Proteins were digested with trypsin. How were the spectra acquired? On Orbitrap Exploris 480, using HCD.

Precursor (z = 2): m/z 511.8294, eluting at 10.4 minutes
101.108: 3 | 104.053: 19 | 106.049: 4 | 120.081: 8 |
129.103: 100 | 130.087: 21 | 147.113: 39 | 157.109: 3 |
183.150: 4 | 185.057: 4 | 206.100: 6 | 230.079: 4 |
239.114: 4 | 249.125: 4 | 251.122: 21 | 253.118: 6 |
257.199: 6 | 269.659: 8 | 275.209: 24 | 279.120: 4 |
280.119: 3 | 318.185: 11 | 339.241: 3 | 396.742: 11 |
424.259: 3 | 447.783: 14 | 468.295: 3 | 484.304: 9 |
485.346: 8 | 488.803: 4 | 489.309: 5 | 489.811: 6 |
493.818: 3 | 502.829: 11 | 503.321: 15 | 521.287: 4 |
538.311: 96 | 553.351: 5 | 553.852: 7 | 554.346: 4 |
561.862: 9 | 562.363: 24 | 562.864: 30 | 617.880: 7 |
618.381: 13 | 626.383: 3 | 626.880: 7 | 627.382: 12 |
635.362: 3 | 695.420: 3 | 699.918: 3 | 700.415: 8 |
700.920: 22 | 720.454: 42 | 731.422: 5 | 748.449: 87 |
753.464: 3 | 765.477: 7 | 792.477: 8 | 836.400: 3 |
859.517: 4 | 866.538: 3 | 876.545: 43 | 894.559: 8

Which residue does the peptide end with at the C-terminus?
Lysine, symbol K.

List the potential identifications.
RLGPNPLKK
Reliability: 0.99
Competing matches: none in contention

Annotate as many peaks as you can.
  129.10 y1-H2O
  538.31 b5
  748.45 b7
  876.55 b8
  720.45 a7
  147.11 y1
  275.21 y2
  130.09 y1-NH3
  503.32 parent-NH3^2+
  318.19 b6^2+
  485.35 y4
  269.66 b5^2+
  257.20 y2-H2O
  731.42 b7-NH3
  521.29 b5-NH3
  859.52 b8-NH3
  635.36 b6
  339.24 internal PLK
  753.46 y7
  101.11 Imm-K